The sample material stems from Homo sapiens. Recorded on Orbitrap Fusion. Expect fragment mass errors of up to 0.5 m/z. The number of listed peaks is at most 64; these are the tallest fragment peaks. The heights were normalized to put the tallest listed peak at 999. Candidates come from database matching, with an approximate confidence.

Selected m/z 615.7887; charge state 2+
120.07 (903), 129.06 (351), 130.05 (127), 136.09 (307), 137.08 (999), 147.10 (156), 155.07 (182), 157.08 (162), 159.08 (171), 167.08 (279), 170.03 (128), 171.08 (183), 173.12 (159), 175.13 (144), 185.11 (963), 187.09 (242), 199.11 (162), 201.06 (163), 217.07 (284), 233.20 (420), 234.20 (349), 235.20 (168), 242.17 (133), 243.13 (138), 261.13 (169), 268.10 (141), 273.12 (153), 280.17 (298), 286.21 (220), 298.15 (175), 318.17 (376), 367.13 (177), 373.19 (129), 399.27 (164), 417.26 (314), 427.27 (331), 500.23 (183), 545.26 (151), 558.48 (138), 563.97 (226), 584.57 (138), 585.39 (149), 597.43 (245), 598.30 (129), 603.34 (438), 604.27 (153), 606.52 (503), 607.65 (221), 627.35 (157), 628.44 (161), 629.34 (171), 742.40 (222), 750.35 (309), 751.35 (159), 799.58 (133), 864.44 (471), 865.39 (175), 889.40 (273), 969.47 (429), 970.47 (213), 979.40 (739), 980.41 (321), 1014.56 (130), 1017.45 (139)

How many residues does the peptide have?
Residue count: 9.

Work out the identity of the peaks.
y1 +R[Label:13C(6)15N(4)] = 185.11; y2 +T = 286.21; y3 +M = 417.26; y4 +W = 603.34; y5 +F = 750.35; y6 +N = 864.44; y7 +D = 979.40; y8 2+ +K[Label:13C(6)15N(2)] = 558.48; b3 +DK[Label:13C(6)15N(2)]D = 367.13; b5 +NF = 628.44; y1-H2O = 167.08; precursor-H2O 2+ = 606.52; imm F = 120.07; imm W = 159.08; y4 isotope = 604.27; y5 isotope = 751.35; y6 isotope = 865.39; y7 isotope = 980.41

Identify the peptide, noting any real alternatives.
DK[Label:13C(6)15N(2)]DNFWMTR[Label:13C(6)15N(4)] (confidence 0.99)